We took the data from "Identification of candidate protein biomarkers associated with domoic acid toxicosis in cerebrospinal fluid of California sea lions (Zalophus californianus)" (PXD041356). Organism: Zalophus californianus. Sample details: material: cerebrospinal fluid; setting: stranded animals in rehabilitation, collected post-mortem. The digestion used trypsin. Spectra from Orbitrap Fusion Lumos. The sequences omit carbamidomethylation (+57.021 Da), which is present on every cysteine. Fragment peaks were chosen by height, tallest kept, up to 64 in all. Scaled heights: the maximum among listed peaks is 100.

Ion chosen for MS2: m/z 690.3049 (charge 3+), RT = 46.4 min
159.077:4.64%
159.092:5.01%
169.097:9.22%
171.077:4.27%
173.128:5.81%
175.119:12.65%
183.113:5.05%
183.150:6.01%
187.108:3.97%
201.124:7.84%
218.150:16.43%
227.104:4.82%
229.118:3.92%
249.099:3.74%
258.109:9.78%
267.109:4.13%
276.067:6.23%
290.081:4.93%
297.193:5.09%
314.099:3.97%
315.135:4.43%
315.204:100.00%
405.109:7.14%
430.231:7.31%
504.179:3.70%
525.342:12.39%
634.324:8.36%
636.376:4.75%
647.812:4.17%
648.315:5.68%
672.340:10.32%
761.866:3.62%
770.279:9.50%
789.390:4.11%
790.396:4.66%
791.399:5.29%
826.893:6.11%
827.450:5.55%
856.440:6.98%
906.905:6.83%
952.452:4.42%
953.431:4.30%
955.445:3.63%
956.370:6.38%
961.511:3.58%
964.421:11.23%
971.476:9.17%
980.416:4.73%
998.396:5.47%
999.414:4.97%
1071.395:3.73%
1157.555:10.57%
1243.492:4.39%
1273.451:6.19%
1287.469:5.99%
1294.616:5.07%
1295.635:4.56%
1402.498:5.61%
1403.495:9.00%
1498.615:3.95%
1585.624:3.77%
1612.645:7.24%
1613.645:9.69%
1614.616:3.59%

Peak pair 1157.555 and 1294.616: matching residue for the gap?
Gap 137.061: histidine (H), residue mass 137.059.

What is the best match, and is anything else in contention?
AADCEVEHWDSDEPIPAK, 99%

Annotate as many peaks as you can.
[(159.092, "imm W"), (169.097, "internal-PA"), (201.124, "y2-NH3"), (218.150, "y2"), (227.104, "internal-EP"), (229.118, "internal-EV"), (249.099, "internal-EH-H2O"), (258.109, "b3"), (267.109, "internal-EH"), (276.067, "internal-DC"), (290.081, "internal-CE"), (297.193, "y3-H2O"), (315.204, "y3"), (405.109, "internal-DCE"), (504.179, "internal-DCEV"), (525.342, "y5"), (636.376, "y6-H2O"), (647.812, "y11(2+)"), (648.315, "y11(2+) iso1"), (761.866, "y13(2+)"), (856.440, "y8"), (971.476, "y9"), (1157.555, "y10"), (1294.616, "y11")]

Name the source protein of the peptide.
Glyoxylate reductase/hydroxypyruvate reductase (GRHPR, A0A6J2ETK2), residues 26 to 43.

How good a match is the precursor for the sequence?
Since the calculated m/z is 690.3021, the error works out to +4.1 ppm.

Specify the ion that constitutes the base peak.
m/z 315.204 is assigned as y3, that is, the last 3 residues (PAK), charge 1+.